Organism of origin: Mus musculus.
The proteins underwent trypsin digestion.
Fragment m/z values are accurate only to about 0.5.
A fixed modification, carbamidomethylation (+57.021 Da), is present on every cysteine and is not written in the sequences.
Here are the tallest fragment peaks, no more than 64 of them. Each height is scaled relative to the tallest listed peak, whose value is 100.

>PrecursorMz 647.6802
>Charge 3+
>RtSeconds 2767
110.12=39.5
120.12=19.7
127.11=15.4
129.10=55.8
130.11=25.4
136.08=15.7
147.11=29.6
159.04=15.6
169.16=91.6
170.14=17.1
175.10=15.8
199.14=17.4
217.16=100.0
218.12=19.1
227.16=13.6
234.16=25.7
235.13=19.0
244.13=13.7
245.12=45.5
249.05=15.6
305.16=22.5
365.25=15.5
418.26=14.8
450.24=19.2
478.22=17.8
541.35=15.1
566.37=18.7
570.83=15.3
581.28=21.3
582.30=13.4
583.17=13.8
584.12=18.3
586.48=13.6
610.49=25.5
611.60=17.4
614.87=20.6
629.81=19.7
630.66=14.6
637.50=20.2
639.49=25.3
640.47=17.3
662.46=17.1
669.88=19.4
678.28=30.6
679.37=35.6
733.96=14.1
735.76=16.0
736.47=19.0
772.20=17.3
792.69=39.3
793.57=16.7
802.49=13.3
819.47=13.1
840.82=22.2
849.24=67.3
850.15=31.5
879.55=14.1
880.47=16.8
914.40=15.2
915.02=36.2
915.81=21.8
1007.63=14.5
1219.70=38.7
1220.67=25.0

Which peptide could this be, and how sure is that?
- IMILNHPDKGGSPYLASK (confidence 99%)

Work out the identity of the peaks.
147.11 = y1+ +K | 234.16 = y2+ +S | 305.16 = y3+ +A | 418.26 = y4+ +L | 581.28 = y5+ +Y | 678.28 = y6+ +P | 879.55 = y9+ +GGS | 1007.63 = y10+ +K | 1219.70 = y12+ +PD | 610.49 = y12++ | 735.76 = y14++ +NH | 792.69 = y15++ +L | 849.24 = y16++ +I | 914.40 = y17++ +M | 245.12 = b2+ +IM | 819.47 = b7+ | 129.10 = y1-H2O+ | 227.16 = b2-H2O+ | 217.16 = a2+ | 110.12 = imm. H | 136.08 = imm. Y | 1220.67 = y12+ isotope

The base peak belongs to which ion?
m/z 217.16 is a2+: the first 2 residues (IM), charge 1+, minus CO.

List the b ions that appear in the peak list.
b2 and b7.

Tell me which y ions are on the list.
y1, y2, y3, y4, y5, y6, y9, y10, y12, y14, y15, y16 and y17.